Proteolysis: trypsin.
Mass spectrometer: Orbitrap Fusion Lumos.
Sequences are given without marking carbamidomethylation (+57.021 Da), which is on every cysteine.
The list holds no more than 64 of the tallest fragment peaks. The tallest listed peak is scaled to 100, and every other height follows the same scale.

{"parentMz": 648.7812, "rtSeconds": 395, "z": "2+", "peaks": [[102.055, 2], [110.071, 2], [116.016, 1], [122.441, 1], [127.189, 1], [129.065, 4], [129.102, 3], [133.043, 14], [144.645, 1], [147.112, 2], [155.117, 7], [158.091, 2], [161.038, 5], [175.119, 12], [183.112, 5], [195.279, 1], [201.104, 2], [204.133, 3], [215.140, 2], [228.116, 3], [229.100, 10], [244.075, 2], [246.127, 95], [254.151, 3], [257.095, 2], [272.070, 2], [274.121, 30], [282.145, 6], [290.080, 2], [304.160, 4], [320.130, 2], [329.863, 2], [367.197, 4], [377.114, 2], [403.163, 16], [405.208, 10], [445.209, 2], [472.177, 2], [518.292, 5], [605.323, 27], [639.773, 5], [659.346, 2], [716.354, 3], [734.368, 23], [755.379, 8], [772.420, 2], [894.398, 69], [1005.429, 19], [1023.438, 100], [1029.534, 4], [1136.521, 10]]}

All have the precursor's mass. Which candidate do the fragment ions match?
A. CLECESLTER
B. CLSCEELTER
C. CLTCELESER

CLECESLTER, option A.

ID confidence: confident
Interpreted peaks:
  102.06 immonium E
  133.04 a1+
  158.09 y1-NH3+
  175.12 y1+
  215.14 internal-LT
  246.13 a2+
  272.07 internal-EC-H2O
  274.12 b2+
  290.08 internal-EC
  304.16 y2+
  377.11 internal-CES
  403.16 b3+
  405.21 y3+
  518.29 y4+
  605.32 y5+
  639.77 prec-H2O++
  716.35 y6-H2O+
  734.37 y6+
  894.40 y7+
  1005.43 y8-H2O+
  1023.44 y8+
  1136.52 y9+